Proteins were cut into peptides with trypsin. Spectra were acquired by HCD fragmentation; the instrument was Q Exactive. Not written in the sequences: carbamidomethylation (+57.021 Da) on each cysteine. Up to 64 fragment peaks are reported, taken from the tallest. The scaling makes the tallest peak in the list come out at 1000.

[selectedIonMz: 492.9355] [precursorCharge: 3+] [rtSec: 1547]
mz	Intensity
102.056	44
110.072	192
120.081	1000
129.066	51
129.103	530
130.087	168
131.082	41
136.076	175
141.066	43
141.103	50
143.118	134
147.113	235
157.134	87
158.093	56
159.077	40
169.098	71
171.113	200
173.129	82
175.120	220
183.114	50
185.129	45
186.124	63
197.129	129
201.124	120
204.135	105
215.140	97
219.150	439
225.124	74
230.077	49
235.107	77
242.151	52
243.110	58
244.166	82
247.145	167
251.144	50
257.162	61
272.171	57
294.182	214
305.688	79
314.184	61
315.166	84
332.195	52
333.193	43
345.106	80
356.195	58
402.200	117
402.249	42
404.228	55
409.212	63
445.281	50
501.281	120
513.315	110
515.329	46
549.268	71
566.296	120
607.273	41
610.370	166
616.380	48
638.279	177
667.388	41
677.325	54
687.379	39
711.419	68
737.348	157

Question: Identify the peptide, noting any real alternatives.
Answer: KGTDFQLNQLQGK
ID confidence: 0.99

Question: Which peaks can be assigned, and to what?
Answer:
m/z 120.081: imm. F
m/z 129.103: y1-H2O
m/z 147.113: y1
m/z 130.087: y1-NH3
m/z 402.200: b4
m/z 204.135: y2
m/z 315.166: y3-NH3
m/z 549.268: b5
m/z 169.098: b2-NH3
m/z 186.124: b2
m/z 314.184: y3-H2O
m/z 356.195: int(QLN)
m/z 677.325: b6
m/z 332.195: y3
m/z 445.281: y4
m/z 687.379: y6

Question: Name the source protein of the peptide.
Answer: Serotransferrin (Tf, P12346, Rattus norvegicus), residues 122 to 134; the same sequence is also encoded elsewhere (other genes: 2).

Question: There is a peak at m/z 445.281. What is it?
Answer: m/z 445.281 is due to y4, that is, the last 4 residues (LQGK), charge 1+.

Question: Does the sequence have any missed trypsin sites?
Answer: Missed cleavage count: 1; located after K1.